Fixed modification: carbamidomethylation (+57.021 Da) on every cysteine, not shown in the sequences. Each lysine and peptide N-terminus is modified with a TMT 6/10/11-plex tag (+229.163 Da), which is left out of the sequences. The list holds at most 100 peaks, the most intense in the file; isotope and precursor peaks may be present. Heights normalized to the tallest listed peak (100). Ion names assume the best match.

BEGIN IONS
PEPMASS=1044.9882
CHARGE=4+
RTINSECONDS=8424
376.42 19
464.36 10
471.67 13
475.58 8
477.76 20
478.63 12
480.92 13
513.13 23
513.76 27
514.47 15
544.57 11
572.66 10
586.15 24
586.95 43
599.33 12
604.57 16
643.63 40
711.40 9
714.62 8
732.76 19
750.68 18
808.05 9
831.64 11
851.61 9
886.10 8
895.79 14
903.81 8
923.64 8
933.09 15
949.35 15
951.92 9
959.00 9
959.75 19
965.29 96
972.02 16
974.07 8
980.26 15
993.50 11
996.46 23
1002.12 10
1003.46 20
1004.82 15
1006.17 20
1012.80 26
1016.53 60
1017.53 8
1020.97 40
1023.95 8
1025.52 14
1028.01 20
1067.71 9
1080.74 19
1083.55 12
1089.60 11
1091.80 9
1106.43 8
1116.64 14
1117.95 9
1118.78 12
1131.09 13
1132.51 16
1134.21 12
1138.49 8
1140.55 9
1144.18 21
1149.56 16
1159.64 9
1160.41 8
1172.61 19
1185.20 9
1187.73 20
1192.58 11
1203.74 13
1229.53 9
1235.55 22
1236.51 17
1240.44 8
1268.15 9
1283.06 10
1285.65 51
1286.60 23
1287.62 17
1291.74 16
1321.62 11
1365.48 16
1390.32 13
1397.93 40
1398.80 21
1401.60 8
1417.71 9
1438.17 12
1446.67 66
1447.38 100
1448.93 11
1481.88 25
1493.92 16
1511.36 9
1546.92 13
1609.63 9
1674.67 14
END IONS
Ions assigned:
y1 376.42
y2 475.58
y3 604.57
y5 831.64
y6 959.75
y10 1401.60
y19^2+ 1283.06
y22^2+ 1446.67
b6^2+ 477.76
b7 1025.52
b8 1172.61
b8^2+ 586.95
b9 1285.65
b9^2+ 643.63
b25^2+ 1609.63
y4-H2O 714.62
y21^2+ or y22-H3PO4^2+ 1397.93
b23^2+ or y11-NH3 1481.88
parent-H3PO4^4+ 1020.97
b9 M+1 1286.60
Top hit: LHESEEAFIPDDSSQYRT[Phospho]PS[Phospho]PGEQQQVQEVK - 0.50 or LHESEEAFIPDDSS[Phospho]QYRTPS[Phospho]PGEQQQVQEVK - 0.15 or LHESEEAFIPDDS[Phospho]SQYRTPS[Phospho]PGEQQQVQEVK - 0.15 or LHESEEAFIPDDSS[Phospho]QYRT[Phospho]PSPGEQQQVQEVK - 0.05 or anything else - 0.15
The site of the modification is ambiguous.

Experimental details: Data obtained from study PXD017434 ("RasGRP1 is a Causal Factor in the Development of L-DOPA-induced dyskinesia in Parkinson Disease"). The sample was obtained from Mus musculus. The sample: material: striatum; treatment: L-DOPA; extract: phosphopeptide enrichment (Fe-NTA). The peptides result from digestion with trypsin. Instrument used: Orbitrap Fusion. Fragmentation used: CID. Fragment masses are of low resolution, good to about 0.5 m/z.